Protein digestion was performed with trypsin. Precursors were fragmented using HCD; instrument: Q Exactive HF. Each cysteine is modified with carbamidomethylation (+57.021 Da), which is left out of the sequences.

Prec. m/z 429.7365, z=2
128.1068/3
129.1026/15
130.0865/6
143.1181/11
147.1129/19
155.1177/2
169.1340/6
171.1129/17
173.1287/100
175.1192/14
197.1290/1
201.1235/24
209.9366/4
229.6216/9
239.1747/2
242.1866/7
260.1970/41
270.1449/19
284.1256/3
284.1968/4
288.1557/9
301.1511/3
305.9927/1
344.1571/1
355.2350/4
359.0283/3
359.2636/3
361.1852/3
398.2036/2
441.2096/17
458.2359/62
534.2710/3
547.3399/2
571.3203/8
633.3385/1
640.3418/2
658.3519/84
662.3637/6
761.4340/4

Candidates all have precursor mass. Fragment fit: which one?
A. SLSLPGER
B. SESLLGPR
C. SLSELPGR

Candidate A.

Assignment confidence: 99%
Peaks accounted for: a2 = 173.13 | y6 = 658.35 | y4 = 458.24 | b2 = 201.12 | b3-H2O = 270.14 | y4-NH3 = 441.21 | y1 = 175.12 | y4 2+ = 229.62 | b3 = 288.16 | y5 = 571.32 | y3 = 361.19 | internal PGE = 284.13 | y6-H2O = 640.34 | y3-NH3 = 344.16